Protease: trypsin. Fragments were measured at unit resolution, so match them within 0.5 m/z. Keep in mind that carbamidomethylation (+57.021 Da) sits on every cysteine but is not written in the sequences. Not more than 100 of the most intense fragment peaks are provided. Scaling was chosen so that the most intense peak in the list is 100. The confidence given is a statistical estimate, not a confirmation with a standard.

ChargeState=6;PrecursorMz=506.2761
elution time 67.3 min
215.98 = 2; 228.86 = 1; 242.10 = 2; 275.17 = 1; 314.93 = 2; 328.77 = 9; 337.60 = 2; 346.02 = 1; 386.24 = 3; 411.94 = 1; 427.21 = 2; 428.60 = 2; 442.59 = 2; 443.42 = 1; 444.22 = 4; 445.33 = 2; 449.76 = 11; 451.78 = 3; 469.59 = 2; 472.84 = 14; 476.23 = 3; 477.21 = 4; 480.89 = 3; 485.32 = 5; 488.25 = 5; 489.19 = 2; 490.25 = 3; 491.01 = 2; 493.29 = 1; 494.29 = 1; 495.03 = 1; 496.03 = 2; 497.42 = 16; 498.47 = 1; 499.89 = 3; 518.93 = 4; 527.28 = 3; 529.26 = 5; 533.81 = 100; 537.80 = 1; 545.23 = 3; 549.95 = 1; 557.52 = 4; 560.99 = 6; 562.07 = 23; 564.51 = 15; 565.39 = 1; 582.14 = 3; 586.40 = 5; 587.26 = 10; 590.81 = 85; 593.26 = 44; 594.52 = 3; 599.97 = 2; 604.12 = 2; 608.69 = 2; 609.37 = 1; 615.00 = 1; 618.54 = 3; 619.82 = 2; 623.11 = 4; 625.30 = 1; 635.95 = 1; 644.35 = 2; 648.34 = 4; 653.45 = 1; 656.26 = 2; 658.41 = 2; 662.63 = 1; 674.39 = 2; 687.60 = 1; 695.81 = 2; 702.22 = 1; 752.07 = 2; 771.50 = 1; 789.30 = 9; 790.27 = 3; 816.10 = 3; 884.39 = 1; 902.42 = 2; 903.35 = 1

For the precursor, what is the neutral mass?
The value is 3031.613 Da, the product of (m/z − 1.00728) and 6.

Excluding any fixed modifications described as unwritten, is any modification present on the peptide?
No.

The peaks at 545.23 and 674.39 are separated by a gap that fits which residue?
With a residue mass of 129.04, glutamate (E) matches the gap of 129.16.

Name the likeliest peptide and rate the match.
SQVETEDLILKPGVVHVIDIDRGDEKK
Match probability: 0.99

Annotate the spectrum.
215.98 b2 | 386.24 y3-H2O | 444.22 b4 | 527.28 b5-H2O | 545.23 b5 | 593.26 y16^3 | 656.26 b6-H2O | 674.39 b6 | 789.30 b7 | 790.27 b7 M+1 | 902.42 b8 | 903.35 b8 M+1